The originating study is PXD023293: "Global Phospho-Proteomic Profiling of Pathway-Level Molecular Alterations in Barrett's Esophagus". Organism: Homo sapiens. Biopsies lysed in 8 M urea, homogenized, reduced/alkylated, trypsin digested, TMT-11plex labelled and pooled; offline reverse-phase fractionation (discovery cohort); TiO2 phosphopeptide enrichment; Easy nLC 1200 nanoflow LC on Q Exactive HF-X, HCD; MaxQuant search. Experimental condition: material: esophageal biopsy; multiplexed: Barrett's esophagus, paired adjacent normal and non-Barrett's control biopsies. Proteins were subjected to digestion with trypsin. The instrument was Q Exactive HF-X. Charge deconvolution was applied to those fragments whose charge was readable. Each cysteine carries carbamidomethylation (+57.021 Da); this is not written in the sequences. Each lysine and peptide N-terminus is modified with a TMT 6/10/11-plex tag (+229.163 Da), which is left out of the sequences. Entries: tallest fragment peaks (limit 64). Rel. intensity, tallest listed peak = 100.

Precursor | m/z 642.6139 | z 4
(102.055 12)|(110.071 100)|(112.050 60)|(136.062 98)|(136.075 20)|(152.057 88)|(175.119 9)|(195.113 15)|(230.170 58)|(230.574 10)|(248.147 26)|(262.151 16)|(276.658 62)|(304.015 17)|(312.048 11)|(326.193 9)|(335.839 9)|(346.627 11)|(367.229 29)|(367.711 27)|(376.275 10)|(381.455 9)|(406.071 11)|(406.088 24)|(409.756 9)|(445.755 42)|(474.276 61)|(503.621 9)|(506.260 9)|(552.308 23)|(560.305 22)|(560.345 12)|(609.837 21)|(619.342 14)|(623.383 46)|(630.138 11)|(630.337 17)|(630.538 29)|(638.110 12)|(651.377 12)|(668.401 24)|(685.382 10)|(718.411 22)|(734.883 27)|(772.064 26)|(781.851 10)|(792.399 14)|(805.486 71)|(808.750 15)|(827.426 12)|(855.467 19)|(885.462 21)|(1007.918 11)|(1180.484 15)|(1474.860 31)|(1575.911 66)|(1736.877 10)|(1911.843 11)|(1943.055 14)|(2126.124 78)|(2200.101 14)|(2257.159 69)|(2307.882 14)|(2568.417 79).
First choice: FGQGVHHTAGQVGKEAEK (0.90)
Modifications: only the fixed ones
Precursor error: +1.6 ppm
Matched intensity: 20%
Cleavages seen: 7 of 17
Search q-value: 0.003
Taxon: Homo sapiens
Measured neutral mass: 2566.426 Da
Residues whose order the peaks leave open: F1-G4, A9-V12, G13-E17
Peak annotations:
| m/z | ion |
|---|---|
| 102.055 | imm(E) |
| 110.071 | imm(H) |
| 230.170 | intact tag |
| 376.275 | y(1)+ |
| 560.345 | y(6)++ |
| 619.342 | b(4)+ |
| 638.110 | precursor-H2O++++ |
| 718.411 | b(5)+ |
| 855.467 | b(6)+ |
| 1474.860 | y(10)+ |
| 1575.911 | y(11)+ |